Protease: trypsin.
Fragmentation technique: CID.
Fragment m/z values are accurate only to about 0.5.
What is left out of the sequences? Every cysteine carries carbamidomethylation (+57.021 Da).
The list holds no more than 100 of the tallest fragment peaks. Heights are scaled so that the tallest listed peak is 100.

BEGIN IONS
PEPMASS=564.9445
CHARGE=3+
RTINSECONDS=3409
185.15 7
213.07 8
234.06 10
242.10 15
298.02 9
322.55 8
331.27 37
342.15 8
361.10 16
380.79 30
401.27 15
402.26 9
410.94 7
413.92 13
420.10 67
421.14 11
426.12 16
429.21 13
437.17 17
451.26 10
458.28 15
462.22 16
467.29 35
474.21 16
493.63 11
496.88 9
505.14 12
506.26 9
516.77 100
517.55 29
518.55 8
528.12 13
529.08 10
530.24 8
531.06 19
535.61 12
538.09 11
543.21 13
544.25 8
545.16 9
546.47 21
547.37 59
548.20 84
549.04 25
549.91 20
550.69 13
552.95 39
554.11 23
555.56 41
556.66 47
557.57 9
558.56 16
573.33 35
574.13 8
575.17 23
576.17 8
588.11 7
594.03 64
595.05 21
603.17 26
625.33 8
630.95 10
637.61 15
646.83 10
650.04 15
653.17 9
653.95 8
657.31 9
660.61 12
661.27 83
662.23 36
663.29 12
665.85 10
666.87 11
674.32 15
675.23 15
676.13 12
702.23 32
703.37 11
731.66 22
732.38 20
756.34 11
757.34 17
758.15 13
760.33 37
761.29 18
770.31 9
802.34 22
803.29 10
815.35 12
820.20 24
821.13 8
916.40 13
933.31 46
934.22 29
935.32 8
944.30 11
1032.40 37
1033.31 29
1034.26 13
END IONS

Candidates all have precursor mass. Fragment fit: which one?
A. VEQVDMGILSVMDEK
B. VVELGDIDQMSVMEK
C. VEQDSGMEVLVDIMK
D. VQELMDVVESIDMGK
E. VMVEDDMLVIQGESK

The answer is E.

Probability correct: 99%
Assignments: y2 234.06, y4 420.10, y5 548.20, y6 661.27, y6++ 331.27, y7 760.33, y7++ 380.79, y8++ 437.17, b7 820.20, b8 933.31, b8++ 467.29, b9 1032.40, b9++ 516.77, b10++ 573.33, b12++ 665.85, b2-H2O 213.07, y4 13C 421.14, y5 13C 549.04, y6 13C 662.23, y7 13C 761.29, b7 13C 821.13, b8 13C 934.22, b9 13C 1033.31